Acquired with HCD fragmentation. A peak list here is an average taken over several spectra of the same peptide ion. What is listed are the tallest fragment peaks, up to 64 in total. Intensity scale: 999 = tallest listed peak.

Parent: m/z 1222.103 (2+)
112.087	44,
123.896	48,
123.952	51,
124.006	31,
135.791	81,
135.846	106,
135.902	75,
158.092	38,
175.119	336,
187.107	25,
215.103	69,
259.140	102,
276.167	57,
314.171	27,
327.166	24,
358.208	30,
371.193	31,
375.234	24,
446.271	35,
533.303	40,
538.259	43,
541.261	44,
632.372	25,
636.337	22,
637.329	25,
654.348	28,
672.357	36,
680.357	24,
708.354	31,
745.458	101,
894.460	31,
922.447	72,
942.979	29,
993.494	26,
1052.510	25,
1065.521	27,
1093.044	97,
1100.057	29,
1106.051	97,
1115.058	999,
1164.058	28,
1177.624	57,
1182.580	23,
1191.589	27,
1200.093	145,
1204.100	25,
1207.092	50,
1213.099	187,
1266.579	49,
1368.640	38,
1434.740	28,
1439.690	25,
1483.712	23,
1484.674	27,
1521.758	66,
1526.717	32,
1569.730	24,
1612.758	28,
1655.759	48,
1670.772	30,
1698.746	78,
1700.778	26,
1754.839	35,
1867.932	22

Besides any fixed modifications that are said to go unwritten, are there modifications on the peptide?
Yes. Modification list: a sodium ion in place of a proton on E9.

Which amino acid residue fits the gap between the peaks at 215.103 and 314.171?
Taking the difference yields 99.068, in agreement with valine (V), residue mass 99.068.

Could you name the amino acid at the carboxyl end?
Residue: arginine (R).

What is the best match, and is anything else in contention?
VDVGSTLVESAGETMAEIVSAVTR plus a sodium ion in place of a proton (+21.982 Da), site not determined
Chance of being right: 0.99
Also possible: none in contention

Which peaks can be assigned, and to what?
m/z 112.087: imm(R-NH3)
m/z 158.092: y1-NH3
m/z 175.119: y1
m/z 187.107: a2
m/z 215.103: b2
m/z 259.140: y2-NH3
m/z 276.167: y2
m/z 314.171: b3
m/z 358.208: y3-NH3
m/z 371.193: b4
m/z 375.234: y3
m/z 446.271: y4
m/z 533.303: y5
m/z 541.261: b6-H2O
m/z 632.372: y6
m/z 654.348: b7-H2O
m/z 672.357: b7
m/z 745.458: y7
m/z 894.460: a9
m/z 922.447: b9
m/z 942.979: y18(2+)
m/z 993.494: y19(2+)
m/z 1065.521: y21(2+)
m/z 1106.051: y22-H2O(2+)
m/z 1115.058: y22(2+)
m/z 1164.058: y23-NH3(2+)
m/z 1177.624: y11
m/z 1213.099: parent-H2O(2+)
m/z 1266.579: b13
m/z 1521.758: y15
m/z 1655.759: y16-NH3
m/z 1670.772: a17
m/z 1698.746: b17
m/z 1754.839: y17-NH3

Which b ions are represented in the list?
b2, b3, b4, b7, b9, b13 and b17.

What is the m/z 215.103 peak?
The peak at m/z 215.103 is assigned to b2, which represents the first 2 residues (VD), charge 1+.

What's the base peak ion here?
The ion at m/z 1115.058 is y22(2+), corresponding to the last 22 residues (VGSTLVESAGETMAEIVSAVTR), charge 2+.